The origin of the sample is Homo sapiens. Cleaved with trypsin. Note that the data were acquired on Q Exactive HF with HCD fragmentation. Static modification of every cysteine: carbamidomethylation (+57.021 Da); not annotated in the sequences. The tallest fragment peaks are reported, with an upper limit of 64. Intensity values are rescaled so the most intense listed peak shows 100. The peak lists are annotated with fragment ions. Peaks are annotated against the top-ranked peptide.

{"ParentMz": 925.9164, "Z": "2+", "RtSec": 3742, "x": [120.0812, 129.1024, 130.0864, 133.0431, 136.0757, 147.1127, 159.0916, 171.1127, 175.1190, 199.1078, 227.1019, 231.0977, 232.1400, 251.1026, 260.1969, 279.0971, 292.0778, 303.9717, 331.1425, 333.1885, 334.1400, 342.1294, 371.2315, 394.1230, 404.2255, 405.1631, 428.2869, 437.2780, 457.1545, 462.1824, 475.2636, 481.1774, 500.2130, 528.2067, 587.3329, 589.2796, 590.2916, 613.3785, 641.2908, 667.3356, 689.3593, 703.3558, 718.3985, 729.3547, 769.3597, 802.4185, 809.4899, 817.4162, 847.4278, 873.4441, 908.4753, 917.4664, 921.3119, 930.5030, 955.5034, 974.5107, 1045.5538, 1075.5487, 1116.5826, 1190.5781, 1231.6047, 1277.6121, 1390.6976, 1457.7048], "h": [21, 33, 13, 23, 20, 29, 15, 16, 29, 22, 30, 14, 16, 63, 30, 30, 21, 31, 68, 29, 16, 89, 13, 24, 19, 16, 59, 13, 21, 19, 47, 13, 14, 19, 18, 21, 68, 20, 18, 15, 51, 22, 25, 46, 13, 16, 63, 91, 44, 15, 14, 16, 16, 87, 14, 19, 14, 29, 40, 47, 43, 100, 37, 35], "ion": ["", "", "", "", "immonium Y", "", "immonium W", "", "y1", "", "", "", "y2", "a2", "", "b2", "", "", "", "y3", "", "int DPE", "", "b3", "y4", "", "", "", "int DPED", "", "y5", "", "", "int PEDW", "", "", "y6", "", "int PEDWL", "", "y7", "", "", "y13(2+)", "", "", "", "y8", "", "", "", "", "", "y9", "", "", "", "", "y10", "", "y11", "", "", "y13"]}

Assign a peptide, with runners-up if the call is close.
DYDPEDWLQVDAATGR [0.99]

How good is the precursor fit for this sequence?
Error in ppm: +3.4 (calculated m/z 925.9132).

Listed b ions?
b2 and b3.

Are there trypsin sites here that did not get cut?
No.